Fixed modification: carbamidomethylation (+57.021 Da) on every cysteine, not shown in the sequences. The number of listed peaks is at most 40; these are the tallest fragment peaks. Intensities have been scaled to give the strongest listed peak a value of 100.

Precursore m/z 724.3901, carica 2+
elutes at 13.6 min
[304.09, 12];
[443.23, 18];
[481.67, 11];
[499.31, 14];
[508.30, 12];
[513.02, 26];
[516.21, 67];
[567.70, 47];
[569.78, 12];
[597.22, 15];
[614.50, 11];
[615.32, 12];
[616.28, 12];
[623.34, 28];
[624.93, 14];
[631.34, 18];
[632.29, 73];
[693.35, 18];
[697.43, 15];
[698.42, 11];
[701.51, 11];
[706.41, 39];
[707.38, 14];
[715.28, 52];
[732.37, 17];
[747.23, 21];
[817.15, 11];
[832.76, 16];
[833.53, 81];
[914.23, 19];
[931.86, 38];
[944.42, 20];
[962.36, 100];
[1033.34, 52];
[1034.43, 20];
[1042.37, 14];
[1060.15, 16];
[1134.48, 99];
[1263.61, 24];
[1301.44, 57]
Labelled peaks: 481.67 (y8(2+)) | 499.31 (y4-17) | 508.30 (y9-18(2+)) | 516.21 (y4) | 567.70 (y10(2+)) | 597.22 (b6-18) | 615.32 (b6) | 623.34 (y11-18(2+)) | 631.34 (y5) | 632.29 (y11(2+)) | 715.28 (p-18(2+)) | 732.37 (y6) | 817.15 (b8) | 833.53 (y7) | 914.23 (b9-18) | 944.42 (y8-18) | 962.36 (y8) | 1033.34 (y9) | 1034.43 (y9 M+1) | 1042.37 (b10-18) | 1060.15 (b10) | 1134.48 (y10) | 1263.61 (y11) | 1301.44 (b12)
Interpretation: ALETAETTDQKIK
Confidence in the match: high, 99%
PTMs: none; Elemental formula: C61H106N16O24; Calculated monoisotopic mass: 1446.7566 Da; Mass error: +6.3 ppm; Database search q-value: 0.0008; Source protein: Pyruvate-ferredoxin/flavodoxin oxidoreductase (C8U37_108128, A0A2T5IL92); Position in protein: 933-945; Protein's organism: Trichococcus patagoniensis; Precursor neutral mass: 1446.766 Da; Order taken from the database: A1-L2, K11-I12

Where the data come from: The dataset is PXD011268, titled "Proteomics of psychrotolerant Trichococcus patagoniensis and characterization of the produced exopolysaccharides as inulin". This one is from Trichococcus patagoniensis. Sample details: strain: DSM 18806T; material: cells; treatment: growth at 0 °C; extract: French press lysate, in-gel tryptic digest; fraction: gel slice a. The protease here was trypsin. These are CID spectra acquired on LTQ Orbitrap. Fragment m/z values are accurate only to about 0.5.